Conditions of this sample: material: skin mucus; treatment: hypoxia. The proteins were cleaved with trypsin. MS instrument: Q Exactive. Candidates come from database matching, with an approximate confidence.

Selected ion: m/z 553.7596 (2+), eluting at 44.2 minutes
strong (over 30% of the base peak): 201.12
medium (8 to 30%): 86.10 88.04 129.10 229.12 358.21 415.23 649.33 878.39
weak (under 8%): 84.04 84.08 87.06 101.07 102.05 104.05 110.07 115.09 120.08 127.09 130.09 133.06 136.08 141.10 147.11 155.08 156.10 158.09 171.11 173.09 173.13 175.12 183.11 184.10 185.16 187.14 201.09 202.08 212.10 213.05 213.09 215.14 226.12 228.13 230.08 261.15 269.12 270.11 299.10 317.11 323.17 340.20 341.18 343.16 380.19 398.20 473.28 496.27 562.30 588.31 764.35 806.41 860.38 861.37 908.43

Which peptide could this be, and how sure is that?
DINDSFGPNK
Confidence in the match: 99%

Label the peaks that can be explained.
84.08 imm(K-NH3), 86.10 imm(L/I), 87.06 imm(N), 88.04 a1, 120.08 imm(F), 127.09 internal GP-CO, 129.10 y1-H2O, 130.09 y1-NH3, 147.11 y1, 155.08 internal GP, 201.12 a2, 202.08 internal ND-CO, 212.10 internal PN, 228.13 internal IN, 229.12 b2, 230.08 internal ND, 261.15 y2, 269.12 internal GPN, 299.10 internal NDS-H2O, 317.11 internal NDS, 340.20 y3-H2O, 341.18 y3-NH3, 343.16 b3, 358.21 y3, 398.20 y4-NH3, 415.23 y4, 562.30 y5, 649.33 y6, 764.35 y7, 860.38 y8-H2O, 861.37 y8-NH3, 878.39 y8

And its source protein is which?
Aspartyl aminopeptidase (DNPEP, A0A671YWU3), residues 203 to 212.

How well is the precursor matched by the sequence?
The calculated value is m/z 553.7593, and the resulting error is +0.6 ppm.

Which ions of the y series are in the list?
y1, y2, y3, y4, y5, y6, y7 and y8.

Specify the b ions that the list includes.
b2 and b3.